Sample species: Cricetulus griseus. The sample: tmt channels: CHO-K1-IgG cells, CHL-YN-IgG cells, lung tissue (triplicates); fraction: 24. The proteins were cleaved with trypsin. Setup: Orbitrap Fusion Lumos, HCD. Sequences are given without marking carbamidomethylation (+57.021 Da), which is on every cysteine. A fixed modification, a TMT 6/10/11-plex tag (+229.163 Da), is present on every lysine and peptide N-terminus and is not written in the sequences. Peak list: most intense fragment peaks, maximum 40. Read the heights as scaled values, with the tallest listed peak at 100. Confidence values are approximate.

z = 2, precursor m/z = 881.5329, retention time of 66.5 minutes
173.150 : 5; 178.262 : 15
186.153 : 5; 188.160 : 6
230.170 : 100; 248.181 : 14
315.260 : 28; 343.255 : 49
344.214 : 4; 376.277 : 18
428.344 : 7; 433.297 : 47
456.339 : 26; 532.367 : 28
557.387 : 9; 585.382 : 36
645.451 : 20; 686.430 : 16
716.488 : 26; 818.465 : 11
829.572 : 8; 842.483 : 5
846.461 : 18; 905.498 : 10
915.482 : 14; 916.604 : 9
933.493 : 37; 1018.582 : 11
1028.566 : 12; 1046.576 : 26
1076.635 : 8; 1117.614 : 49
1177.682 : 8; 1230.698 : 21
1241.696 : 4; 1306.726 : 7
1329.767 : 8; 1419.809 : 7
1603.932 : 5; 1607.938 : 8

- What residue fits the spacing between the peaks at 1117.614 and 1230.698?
  The peaks are 113.084 apart, matching leucine or isoleucine (L/I) with residue mass 113.084.

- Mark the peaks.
  376.277	y1
433.297	y2
532.367	y3
645.451	y4
716.488	y5
829.572	y6
916.604	y7
1076.635	y8
1177.682	y9
1306.726	y10
1419.809	y11
343.255	b1
456.339	b2
585.382	b3
686.430	b4
846.461	b5
933.493	b6
1046.576	b7
1117.614	b8
1230.698	b9
1329.767	b10
915.482	b6-H2O
1028.566	b7-H2O
315.260	a1
428.344	a2
557.387	a3
818.465	a5
905.498	a6
1018.582	a7
230.170	whole tag

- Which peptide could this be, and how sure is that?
  LLETCSIALVGK
Confidence in the match: 0.99